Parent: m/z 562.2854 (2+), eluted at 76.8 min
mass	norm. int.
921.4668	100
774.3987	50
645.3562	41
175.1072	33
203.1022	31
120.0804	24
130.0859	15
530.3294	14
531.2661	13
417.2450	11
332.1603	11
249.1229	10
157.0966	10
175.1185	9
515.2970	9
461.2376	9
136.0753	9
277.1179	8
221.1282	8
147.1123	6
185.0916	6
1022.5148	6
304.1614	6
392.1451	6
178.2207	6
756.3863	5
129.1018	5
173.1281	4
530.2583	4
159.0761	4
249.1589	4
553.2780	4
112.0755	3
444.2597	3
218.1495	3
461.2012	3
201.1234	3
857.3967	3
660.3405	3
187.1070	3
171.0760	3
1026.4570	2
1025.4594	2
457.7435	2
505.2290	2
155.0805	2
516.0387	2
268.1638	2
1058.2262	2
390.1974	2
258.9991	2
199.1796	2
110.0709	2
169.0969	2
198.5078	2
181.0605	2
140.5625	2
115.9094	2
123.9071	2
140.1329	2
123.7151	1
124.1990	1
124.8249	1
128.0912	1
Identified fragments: 175.1185 y1 | 304.1614 y2 | 417.2450 y3 | 530.3294 y4 | 645.3562 y5 | 774.3987 y6 | 921.4668 y7 | 461.2376 y7^2+ | 1022.5148 y8 | 203.1022 b2 | 756.3863 y6-H2O | 185.0916 b2-H2O | 332.1603 b3-H2O | 461.2012 b4-H2O | 175.1072 a2 | 553.2780 precursor-H2O^2+ | 221.1282 int. TF-CO | 249.1229 int. TF | 277.1179 int. FE | 392.1451 int. FED | 505.2290 int. FEDL | 120.0804 imm. F
First choice: TTFEDLIQ[Deamidated]R - very high, 99%
Chemical formula: C49H78N12O18
Monoisotopic mass: 1122.5557 Da
Precursor mass error: +0.5 ppm
Intensity explained: 72%
Backbone bonds with an ion: 8 of 8
Protein: Protein transport protein Sec31A (SEC31A, O94979)

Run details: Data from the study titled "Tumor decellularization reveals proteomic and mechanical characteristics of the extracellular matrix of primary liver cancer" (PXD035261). Source species: Homo sapiens. The protein sample was treated with trypsin for digestion. Instrument = Orbitrap Fusion Lumos; fragmentation = HCD.